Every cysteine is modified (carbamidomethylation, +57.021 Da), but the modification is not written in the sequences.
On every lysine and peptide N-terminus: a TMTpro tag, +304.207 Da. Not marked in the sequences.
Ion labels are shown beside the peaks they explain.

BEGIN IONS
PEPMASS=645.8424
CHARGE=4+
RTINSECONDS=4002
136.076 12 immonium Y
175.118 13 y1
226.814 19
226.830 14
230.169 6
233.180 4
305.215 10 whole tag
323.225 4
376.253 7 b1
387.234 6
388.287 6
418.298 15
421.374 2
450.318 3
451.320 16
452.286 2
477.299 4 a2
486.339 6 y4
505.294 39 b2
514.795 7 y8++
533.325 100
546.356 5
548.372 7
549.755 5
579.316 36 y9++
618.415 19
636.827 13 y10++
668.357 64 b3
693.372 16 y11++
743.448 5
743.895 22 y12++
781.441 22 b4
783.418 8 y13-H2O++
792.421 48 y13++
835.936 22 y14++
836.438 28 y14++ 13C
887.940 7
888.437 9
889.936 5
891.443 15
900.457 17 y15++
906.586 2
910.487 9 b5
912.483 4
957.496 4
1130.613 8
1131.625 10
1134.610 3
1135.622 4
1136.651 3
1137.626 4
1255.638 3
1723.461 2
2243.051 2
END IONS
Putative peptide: AEYLESPTIDEREQEVLVR
How sure: confident
Alternative assignments: none found
Modifications: only the fixed ones; Calculated monoisotopic mass: 2579.3404 Da; Precursor mass error: +0.1 ppm; Matched intensity: 55%; Precursor neutral mass: 2579.340 Da

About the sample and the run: The enzyme used for digestion was trypsin. For these measurements the instrument was Orbitrap Fusion Lumos.